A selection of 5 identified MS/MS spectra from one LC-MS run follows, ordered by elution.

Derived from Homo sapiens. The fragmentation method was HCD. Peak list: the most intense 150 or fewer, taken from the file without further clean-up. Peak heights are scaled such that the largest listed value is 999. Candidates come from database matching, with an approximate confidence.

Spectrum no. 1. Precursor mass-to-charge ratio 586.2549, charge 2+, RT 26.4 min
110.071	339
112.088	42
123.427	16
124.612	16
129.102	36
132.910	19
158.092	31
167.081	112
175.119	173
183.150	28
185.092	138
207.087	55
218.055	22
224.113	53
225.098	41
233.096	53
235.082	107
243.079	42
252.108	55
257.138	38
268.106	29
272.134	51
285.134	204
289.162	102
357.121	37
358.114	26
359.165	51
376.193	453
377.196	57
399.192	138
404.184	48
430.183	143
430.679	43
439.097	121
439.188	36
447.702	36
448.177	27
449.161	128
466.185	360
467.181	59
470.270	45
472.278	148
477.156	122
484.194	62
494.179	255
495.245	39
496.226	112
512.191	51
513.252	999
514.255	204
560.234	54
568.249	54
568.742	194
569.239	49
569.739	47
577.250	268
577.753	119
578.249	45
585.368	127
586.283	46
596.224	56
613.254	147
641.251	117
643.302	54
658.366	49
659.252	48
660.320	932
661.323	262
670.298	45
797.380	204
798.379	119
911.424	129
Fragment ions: y1 175.119, y2 289.162, y3 376.193, y4 513.252, y5 660.320, y6 797.380, y6 2+ 399.192, y7 911.424, b4 512.191, y1-NH3 158.092, y2-NH3 272.134, y3-NH3 359.165, y4-H2O 495.245, y4-NH3 496.226, y7-NH3 2+ 447.702, b2-H2O 243.079, b3-H2O 357.121, b4-H2O 494.179, b5-H2O 641.251, a2 233.096, a4 484.194, prec-H2O 2+ 577.250, internal HS-H2O 207.087, internal NH-CO 224.113, internal HS 225.098, internal NH 252.108, internal HF-CO 257.138, internal HF 285.134, imm H 110.071, imm R-NH3 112.088, y3 13C 377.196, y4 13C 514.255, prec-H2O 2+ 13C 577.753, y5 13C 661.323, y6 13C 798.379
Ranked matches:
#1 EMNHFHSNR (firm)
PTMs: none | Calculated mass: 1170.4989 Da | Precursor mass error: -3.1 ppm

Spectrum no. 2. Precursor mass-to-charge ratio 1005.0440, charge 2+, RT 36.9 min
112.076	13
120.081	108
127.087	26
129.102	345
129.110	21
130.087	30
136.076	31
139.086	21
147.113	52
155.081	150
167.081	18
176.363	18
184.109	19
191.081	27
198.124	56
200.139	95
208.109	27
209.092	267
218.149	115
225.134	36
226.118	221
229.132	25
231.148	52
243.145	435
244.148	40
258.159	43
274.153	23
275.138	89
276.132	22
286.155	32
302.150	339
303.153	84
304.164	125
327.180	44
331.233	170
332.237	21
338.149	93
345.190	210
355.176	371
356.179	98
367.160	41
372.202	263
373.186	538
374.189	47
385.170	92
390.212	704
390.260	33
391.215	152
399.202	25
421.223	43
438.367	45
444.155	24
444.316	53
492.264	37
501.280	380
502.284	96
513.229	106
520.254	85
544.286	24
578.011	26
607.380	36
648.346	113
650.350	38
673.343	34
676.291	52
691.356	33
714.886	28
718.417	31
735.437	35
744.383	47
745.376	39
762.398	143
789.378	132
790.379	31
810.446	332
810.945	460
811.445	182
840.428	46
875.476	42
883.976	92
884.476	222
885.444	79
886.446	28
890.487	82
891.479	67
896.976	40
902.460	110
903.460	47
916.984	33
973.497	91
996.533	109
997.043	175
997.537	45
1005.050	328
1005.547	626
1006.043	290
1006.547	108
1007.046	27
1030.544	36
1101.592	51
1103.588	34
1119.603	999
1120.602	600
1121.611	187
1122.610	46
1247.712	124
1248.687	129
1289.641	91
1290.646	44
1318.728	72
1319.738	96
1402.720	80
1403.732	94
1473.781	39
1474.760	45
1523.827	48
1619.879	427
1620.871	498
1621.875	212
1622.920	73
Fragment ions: y1 147.113, y2 218.149, y3 331.233, y4 444.316, y5 607.380, y6 735.437, y10 1119.603, y11 1247.712, y12 1318.728, y15 1619.879, y15 2+ 810.446, y16 2+ 883.976, b2 243.145, b3 390.212, b5 544.286, b6 691.356, b7 762.398, b8 890.487, b13 1402.720, y1-H2O 129.102, y1-NH3 130.087, y2-H2O 200.139, y6-NH3 718.417, y10-H2O 1101.592, b2-H2O 225.134, b2-NH3 226.118, b3-H2O 372.202, b3-NH3 373.186, b6-H2O 673.343, b7-H2O 744.383, prec-NH3 2+ 996.533, prec 2+ 1005.050, internal PG-CO 127.087, internal PG 155.081, internal GFA 276.132, internal FPG 302.150, internal PGTE 385.170, internal PGFAK 501.280, internal PGTEQ 513.229, internal PGTEQY 676.291, imm F 120.081, imm Y 136.076, b2 13C 244.148, internal FPG 13C 303.153, y3 13C 332.237, b3-NH3 13C 374.189, b3 13C 391.215, internal PGFAK 13C 502.284, y15 2+ 13C 810.945, y15 2+ 13C2 811.445, prec-NH3 2+ 13C 997.043, prec-NH3 2+ 13C2 997.537, prec 2+ 13C 1005.547, prec 2+ 13C2 1006.043, prec 2+ 13C3 1006.547, y10 13C 1120.602, y10 13C2 1121.611, y10 13C3 1122.610, y12 13C 1319.738, b13 13C 1403.732, y15 13C 1620.871, y15 13C2 1621.875
Ranked matches:
#1 NKFPGFAKPGTEQYLLAK (firm)
PTMs: none | Calculated mass: 2008.0782 Da | Precursor mass error: -2.4 ppm

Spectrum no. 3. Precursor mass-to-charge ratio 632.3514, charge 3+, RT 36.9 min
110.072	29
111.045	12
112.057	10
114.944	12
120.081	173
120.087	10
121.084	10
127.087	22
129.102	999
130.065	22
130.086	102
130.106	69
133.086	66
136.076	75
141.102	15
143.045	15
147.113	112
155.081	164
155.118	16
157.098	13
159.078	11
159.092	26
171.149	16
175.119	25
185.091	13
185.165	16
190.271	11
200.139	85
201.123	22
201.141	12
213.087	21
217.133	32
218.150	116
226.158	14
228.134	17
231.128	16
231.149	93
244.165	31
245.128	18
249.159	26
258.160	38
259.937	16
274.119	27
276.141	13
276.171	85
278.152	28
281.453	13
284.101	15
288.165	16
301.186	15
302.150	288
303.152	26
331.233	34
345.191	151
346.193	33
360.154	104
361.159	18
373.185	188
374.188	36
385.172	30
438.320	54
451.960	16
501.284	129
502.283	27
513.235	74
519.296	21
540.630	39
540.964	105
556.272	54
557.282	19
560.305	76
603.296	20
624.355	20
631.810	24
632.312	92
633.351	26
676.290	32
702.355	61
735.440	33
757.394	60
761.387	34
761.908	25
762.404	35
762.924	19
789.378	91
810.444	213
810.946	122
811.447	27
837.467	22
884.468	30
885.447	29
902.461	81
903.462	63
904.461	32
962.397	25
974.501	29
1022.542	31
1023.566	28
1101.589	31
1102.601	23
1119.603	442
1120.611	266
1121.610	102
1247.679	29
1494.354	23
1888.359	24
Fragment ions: y1 147.113, y2 218.150, y3 331.233, y6 735.440, y9 1022.542, y10 1119.603, y10 2+ 560.305, y11 2+ 624.355, y14 2+ 761.908, y15 2+ 810.444, y15 3+ 540.630, b2 276.171, y1-H2O 129.102, y1-NH3 130.086, y2-H2O 200.139, y2-NH3 201.123, y10-H2O 1101.589, b2-H2O 258.160, internal FPG 302.150, internal PGFA 373.185, internal PGTE 385.172, internal PGFAK 501.284, internal PGTEQY 676.290, imm F 120.081, imm Y 136.076, imm F 13C 121.084, y1-H2O 13C 130.106, y2-H2O 13C 201.141, internal FPG 13C 303.152, internal PGFA 13C 374.188, internal PGFAK 13C 502.283, y14 2+ 13C 762.404, y15 2+ 13C 810.946, y15 2+ 13C2 811.447, y10-H2O 13C 1102.601, y10 13C 1120.611, y10 13C2 1121.610
Ranked matches:
#1 KFPGFAKPGTEQYLLAK (firm)
PTMs: none | Calculated mass: 1894.0353 Da | Precursor mass error: -1.5 ppm

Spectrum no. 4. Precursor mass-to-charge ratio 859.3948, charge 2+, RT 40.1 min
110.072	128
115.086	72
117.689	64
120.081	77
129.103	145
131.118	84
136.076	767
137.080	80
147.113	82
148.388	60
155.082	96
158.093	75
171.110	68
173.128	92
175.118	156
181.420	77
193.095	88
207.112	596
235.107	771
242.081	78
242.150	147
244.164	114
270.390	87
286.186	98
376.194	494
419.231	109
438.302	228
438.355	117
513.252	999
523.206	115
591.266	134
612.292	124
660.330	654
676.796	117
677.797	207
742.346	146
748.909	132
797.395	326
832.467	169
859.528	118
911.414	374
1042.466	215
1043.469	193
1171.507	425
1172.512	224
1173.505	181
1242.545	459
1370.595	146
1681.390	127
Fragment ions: y1 175.118, y3 376.194, y4 513.252, y5 660.330, y7 911.414, y8 1042.466, y9 1171.507, y10 1242.545, y11 1370.595, y12 2+ 742.346, b2 235.107, y1-NH3 158.093, y11-H2O 2+ 676.796, a2 207.112, internal LQ 242.150, imm H 110.072, imm F 120.081, imm Y 136.076, imm Y 13C 137.080, y8 13C 1043.469, y9 13C 1172.512, y9 13C2 1173.505
Ranked matches:
#1 YALQAEMNHFHSNR (firm)
PTMs: none | Calculated mass: 1716.7791 Da | Precursor mass error: -2.3 ppm

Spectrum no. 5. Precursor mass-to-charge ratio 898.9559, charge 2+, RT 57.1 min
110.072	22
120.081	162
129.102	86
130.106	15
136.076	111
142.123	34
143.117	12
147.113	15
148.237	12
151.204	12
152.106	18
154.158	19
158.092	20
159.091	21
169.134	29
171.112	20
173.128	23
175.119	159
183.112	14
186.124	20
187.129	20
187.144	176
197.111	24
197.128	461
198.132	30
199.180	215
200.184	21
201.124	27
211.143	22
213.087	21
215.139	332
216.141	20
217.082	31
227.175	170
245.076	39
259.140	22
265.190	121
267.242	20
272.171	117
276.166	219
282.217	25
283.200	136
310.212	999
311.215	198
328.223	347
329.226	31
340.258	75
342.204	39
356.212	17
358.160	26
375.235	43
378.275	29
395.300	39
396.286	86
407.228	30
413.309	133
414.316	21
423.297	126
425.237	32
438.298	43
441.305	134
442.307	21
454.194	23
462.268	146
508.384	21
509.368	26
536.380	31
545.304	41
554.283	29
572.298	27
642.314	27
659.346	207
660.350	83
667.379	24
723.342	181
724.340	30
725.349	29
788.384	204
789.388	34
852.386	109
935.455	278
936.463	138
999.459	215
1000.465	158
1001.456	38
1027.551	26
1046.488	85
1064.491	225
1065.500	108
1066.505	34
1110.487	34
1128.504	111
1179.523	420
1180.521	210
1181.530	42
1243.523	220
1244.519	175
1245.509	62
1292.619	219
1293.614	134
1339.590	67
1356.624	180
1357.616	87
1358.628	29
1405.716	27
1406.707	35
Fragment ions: y1 175.119, y2 276.166, y3 375.235, y4 462.268, y6 723.342, y7 852.386, y8 999.459, y9 1128.504, y10 1243.523, y11 1356.624, b2 215.139, b3 328.223, b4 441.305, y1-NH3 158.092, y2-NH3 259.140, y5-CH4SO 545.304, y6-CH4SO 659.346, y7-CH4SO 788.384, y8-CH4SO 935.455, y9-H2O 1110.487, y10-CH4SO 1179.523, y11-CH4SO 1292.619, y11-NH3 1339.590, b2-H2O 197.128, b3-H2O 310.212, b4-H2O 423.297, b5-H2O 536.380, a2 187.144, a4 413.309, internal VT-CO 173.128, internal VT-H2O 183.112, internal LL-CO 199.180, internal VT 201.124, internal DE-CO 217.082, internal LL 227.175, internal DE 245.076, internal LLL 340.258, internal LLD 342.204, internal LDE 358.160, imm F 120.081, b2-H2O 13C 198.132, internal LL-CO 13C 200.184, b2 13C 216.141, b3-H2O 13C 311.215, b3 13C 329.226, a4 13C 414.316, b4 13C 442.307, y6-CH4SO 13C 660.350, y6 13C 724.340, y7-CH4SO 13C 789.388, y8-CH4SO 13C 936.463, y8 13C 1000.465, y10-CH4SO 13C 1180.521, y10-CH4SO 13C2 1181.530, y10 13C 1244.519, y11-CH4SO 13C 1293.614, y11 13C 1357.616, y11 13C2 1358.628
Ranked matches:
#1 LTLLLDEFENM[Oxidation]SVTR (firm)
PTMs: oxidation on M11 | Calculated mass: 1795.9026 Da | Precursor mass error: -3.0 ppm